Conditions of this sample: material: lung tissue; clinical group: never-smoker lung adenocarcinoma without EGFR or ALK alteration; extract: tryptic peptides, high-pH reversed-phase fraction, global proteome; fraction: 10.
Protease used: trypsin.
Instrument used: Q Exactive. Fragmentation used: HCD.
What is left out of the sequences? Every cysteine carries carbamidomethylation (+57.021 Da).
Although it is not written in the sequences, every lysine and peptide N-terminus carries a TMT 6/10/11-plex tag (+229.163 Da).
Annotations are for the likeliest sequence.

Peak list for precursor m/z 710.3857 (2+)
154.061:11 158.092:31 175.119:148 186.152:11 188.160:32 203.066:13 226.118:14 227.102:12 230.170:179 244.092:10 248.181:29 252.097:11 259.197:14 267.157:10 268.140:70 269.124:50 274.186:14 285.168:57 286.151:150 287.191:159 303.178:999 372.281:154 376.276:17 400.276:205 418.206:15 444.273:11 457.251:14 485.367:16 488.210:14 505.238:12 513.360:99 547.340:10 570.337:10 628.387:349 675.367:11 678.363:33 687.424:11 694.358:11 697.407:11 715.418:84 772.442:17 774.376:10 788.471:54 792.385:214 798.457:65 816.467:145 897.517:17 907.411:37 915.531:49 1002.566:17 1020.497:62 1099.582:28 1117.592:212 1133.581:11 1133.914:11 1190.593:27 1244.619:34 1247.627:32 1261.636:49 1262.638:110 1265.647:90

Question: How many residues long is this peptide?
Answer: 11 residues.

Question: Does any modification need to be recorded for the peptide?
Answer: None.

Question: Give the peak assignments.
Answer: y1 +R (175.119), y2 +Q (303.178), y3 +D (418.206), y4 +S (505.238), y7 +STV (792.385), y8 +D (907.411), y9 +I (1020.497), y10 +I (1133.581), b1 +G (287.191), b2 +I (400.276), b3 +I (513.360), b4 +D (628.387), b5 +S (715.418), b6 +T (816.467), b7 +V (915.531), b8 +S (1002.566), b9 +D (1117.592), y1-NH3 (158.092), y2-H2O (285.168), y2-NH3 (286.151), y4-NH3 (488.210), y7-H2O (774.376), b5-H2O (697.407), b6-H2O (798.457), b7-H2O (897.517), b9-H2O (1099.582), a1 (259.197), a2 (372.281), a3 (485.367), a5 (687.424), a6 (788.471), int. DS (203.066), int. DQ (244.092), whole tag (230.170)

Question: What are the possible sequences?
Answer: GIIDSTVSDQR
How sure: 0.99
Also possible: nothing close

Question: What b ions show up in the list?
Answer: b1, b2, b3, b4, b5, b6, b7, b8 and b9.

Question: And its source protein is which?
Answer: Plasma membrane calcium-transporting ATPase 1 (ATP2B1, P20020), residues 779 to 789.

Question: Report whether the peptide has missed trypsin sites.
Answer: None were missed.

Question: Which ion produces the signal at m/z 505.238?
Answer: The ion y4 accounts for m/z 505.238: the last 4 residues (SDQR), charge 1+.